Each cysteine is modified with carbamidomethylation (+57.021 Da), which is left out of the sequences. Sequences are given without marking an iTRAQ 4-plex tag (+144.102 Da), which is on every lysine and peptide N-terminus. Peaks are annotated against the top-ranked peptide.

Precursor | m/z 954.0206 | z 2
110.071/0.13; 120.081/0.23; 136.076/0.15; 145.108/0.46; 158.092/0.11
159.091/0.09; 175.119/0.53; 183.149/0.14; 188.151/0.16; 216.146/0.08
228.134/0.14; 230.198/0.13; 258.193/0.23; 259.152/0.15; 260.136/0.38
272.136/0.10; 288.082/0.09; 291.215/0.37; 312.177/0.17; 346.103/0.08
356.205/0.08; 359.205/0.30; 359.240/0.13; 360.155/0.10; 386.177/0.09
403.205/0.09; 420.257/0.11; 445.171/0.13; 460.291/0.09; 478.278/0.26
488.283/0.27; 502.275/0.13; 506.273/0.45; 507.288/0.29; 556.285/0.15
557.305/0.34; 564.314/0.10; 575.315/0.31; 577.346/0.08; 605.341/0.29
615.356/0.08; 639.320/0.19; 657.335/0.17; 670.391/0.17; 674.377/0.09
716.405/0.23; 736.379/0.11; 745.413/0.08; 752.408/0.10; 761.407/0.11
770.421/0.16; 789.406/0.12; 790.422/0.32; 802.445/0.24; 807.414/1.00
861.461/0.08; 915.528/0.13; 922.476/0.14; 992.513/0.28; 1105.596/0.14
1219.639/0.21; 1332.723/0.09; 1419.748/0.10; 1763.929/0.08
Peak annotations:
- y1+, 175.119
- y3+, 403.205
- y4+, 502.275
- y5+, 615.356
- y6+, 716.405
- y8+, 992.513
- y9+, 1105.596
- y10+, 1219.639
- y11+, 1332.723
- y12+, 1419.748
- b1+, 258.193
- b2+, 359.240
- b3+, 488.283
- b4+, 575.315
- b6+, 802.445
- b7+, 915.528
- y1-NH3+, 158.092
- y2-NH3+, 272.136
- y3-NH3+, 386.177
- b4-H2O+, 557.305
- b5-H2O+, 670.391
- a1+, 230.198
- a3+, 460.291
- immonium F, 120.081
- whole tag, 145.108
Matches:
  LTESLNIFETIVNNR | 99%
Calculated mass: 1906.0282 Da
Precursor error: -0.8 ppm
Intensity explained: 41%
Backbone bonds with an ion: 12 of 14
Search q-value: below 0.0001
From protein: Guanine nucleotide-binding protein subunit alpha-13 (Gna13, P27601)
Observed mass: 1906.027 Da
Residues whose order the peaks leave open: F8-E9

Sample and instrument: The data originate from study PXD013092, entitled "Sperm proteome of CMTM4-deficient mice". The sample was taken from Mus musculus. Conditions of this sample: material: sperm; itraq mix: Cmtm4 knockout and wild type. Cleaved with trypsin. Measured on Q Exactive.